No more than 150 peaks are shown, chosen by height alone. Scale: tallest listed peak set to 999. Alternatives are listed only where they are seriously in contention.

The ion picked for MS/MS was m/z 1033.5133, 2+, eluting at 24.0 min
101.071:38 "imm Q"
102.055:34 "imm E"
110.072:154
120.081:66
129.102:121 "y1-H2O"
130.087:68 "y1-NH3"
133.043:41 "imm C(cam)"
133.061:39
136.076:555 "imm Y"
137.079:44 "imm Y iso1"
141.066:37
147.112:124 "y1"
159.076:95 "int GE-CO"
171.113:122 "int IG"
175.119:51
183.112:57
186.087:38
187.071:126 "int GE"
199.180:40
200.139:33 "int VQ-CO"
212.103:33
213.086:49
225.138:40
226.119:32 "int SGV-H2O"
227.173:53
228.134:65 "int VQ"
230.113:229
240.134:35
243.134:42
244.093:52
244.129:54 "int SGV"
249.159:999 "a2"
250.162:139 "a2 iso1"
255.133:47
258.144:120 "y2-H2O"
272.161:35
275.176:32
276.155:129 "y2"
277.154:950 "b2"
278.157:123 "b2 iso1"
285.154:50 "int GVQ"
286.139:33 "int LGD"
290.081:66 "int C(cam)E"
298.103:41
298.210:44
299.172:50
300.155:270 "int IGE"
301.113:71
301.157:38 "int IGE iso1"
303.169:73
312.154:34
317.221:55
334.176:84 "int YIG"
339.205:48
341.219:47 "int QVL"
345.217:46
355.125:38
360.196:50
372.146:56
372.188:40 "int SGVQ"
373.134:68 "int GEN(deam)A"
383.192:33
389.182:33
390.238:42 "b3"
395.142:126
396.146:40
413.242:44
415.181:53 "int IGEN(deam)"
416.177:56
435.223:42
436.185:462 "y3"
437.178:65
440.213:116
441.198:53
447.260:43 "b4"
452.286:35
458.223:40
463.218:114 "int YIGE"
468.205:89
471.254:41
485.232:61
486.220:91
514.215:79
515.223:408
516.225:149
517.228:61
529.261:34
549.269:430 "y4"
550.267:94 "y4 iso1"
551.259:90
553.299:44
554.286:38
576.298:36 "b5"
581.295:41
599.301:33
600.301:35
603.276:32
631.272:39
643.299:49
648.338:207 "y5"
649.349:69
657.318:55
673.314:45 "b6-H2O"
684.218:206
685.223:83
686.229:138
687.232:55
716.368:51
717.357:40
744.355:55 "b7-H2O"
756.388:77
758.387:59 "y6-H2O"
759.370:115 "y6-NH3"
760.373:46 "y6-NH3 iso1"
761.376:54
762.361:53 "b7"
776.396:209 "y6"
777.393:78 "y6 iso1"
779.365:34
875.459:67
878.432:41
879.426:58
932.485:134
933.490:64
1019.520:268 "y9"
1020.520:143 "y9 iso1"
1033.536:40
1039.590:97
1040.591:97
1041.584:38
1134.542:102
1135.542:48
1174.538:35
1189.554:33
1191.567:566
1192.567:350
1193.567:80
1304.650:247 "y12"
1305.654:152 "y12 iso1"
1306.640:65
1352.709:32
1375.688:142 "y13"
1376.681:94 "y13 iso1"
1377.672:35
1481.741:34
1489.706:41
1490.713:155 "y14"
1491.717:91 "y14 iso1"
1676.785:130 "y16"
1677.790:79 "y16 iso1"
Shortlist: {"LYIGEN(deam)ALGDSGVQVLC(cam)EK": 0.95}
Molecular formula: C89H144N22O32S
Monoisotopic mass: 2065.0038 Da
Error: +4.0 ppm
Matched intensity: 55%
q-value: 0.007
Protein: NACHT, LRR and PYD domains-containing protein 3 (Nlrp3, Q8R4B8)
Position in protein: 857-875
Observed mass: 2065.012 Da

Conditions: Taxon: Mus musculus. Digestion protease: trypsin. Spectra were acquired by HCD fragmentation; the instrument was Q Exactive HF.